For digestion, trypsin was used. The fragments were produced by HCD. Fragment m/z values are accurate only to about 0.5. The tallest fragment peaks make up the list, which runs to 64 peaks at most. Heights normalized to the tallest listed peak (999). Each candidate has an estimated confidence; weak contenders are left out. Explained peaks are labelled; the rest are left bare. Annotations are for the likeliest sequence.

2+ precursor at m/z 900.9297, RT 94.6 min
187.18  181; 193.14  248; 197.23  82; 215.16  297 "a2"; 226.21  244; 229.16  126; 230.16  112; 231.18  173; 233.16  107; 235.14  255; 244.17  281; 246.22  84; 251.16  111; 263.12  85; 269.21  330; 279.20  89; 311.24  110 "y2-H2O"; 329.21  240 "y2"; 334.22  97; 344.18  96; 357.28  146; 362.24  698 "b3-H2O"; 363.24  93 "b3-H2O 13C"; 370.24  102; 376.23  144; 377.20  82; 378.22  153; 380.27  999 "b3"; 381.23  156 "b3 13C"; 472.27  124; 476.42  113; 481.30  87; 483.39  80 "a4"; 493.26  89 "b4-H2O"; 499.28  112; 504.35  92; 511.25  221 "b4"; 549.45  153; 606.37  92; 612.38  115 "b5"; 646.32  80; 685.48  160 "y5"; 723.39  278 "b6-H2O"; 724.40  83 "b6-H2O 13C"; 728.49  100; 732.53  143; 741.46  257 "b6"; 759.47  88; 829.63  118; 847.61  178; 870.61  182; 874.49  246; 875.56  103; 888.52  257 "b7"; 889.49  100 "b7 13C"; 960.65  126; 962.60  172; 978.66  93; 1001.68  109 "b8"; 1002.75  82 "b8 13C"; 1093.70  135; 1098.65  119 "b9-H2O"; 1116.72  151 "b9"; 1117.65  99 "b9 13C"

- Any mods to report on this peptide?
  Nope.

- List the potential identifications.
  EIHMTEFLDKLDFY [99%]

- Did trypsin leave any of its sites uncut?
  Number missed: 1, directly after K10.

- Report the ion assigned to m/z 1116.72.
  Peak at m/z 1116.72, assigned b9: the first 9 residues (EIHMTEFLD), charge 1+.

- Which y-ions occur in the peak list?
  y2 and y5.

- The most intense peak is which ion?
  m/z 380.27 is due to b3, that is, the first 3 residues (EIH), charge 1+.